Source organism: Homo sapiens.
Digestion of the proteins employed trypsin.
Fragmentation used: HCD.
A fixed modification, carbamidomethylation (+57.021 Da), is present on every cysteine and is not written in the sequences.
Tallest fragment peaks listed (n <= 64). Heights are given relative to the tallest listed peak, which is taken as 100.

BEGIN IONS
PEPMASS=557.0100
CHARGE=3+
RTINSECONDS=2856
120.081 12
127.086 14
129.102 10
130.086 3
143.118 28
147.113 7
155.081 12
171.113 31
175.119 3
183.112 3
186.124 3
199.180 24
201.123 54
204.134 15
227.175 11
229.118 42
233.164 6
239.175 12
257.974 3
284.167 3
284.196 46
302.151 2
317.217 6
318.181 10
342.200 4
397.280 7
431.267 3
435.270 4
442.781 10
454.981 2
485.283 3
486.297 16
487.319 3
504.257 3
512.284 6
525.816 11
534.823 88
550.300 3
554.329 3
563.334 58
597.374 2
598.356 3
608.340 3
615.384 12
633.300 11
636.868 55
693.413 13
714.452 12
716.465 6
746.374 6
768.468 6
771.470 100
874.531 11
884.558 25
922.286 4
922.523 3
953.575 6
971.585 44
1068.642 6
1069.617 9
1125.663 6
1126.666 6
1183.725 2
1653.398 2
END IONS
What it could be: {"GILLFGPPGTGKTLIGK": "fairly high"}
Modified residues: none
Precursor mass error: +6.4 ppm
Bond coverage: 11 of 16
Observed mass: 1668.008 Da
Residues the ladder does not order: G1-I2, G9-T10, G11-L14
Ions assigned: y(1) at 147.113 | y(2) at 204.134 | y(3) at 317.217 | y(7) at 716.465 | y(9) at 874.531 | y(10) at 971.585 | y(10)^2 at 486.297 | y(11) at 1068.642 | y(11)^2 at 534.823 | y(12) at 1125.663 | y(12)^2 at 563.334 | y(13)^2 at 636.868 | y(14)^2 at 693.413 | b(2) at 171.113 | b(3) at 284.196 | b(4) at 397.280 | y(1)-H2O at 129.102 | y(1)-NH3 at 130.086 | y(2)-H2O at 186.124 | y(10)-H2O at 953.575 | y(11)-H2O^2 at 525.816 | y(12)-H2O^2 at 554.329 | a(2) at 143.118 | int GP-CO at 127.086 | int GP at 155.081 | int IL-CO at 199.180 | int IL at 227.175 | int FGP at 302.151 | int LFG at 318.181 | int LLFG at 431.267 | imm(F) at 120.081 | y(12) M+1 at 1126.666